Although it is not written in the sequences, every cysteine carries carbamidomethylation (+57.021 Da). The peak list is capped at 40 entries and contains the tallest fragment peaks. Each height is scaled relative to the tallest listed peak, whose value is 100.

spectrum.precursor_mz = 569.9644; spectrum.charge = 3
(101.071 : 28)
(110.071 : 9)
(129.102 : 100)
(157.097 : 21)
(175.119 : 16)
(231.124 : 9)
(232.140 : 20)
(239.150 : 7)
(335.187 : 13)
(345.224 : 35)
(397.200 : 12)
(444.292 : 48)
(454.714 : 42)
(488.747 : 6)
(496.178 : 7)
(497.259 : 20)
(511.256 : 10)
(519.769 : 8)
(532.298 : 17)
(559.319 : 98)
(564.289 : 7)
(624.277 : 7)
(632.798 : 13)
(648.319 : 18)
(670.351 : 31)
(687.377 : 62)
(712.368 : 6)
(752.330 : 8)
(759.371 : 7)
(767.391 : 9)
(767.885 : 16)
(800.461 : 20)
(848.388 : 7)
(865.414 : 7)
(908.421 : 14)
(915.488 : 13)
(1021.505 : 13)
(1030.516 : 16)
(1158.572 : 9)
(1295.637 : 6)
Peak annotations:
101.071	Imm-Q
110.071	Imm-H
129.102	a2
157.097	b2
175.119	y1
232.140	y2
335.187	y6-H2O++
345.224	y3
397.200	b7++
444.292	y4
454.714	b8++
496.178	internal HQDD
511.256	b9++
532.298	b5-H2O
559.319	y5
564.289	precursor-NH3+++
632.798	b11++
648.319	y11++
670.351	y6-NH3
687.377	y6
712.368	y12++
767.391	b14++
767.885	y13-NH3++
800.461	y7
908.421	b8
915.488	y8
1021.505	b9
1030.516	y9
1158.572	y10
1295.637	y11
Candidate peptides:
1) GVQKHQDDLQDVIGR (secure, 99%)
Modifications: none
Formula: C71H118N24O25
Precursor mass error: +0.8 ppm
Intensity explained: 90%
Bonds covered: 13 of 14
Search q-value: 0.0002
From protein: Deoxyribonuclease TATDN1 (TATDN1, Q6P1N9)
Protein's organism: Homo sapiens

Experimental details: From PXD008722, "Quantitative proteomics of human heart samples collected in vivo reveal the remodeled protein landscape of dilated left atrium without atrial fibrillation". Derived from Homo sapiens. Conditions of this sample: material: right atrium biopsy; clinical group: mitral valve regurgitation; fraction: 1. Proteins were cut into peptides with trypsin. Fragment spectra were generated by HCD and measured on Q Exactive.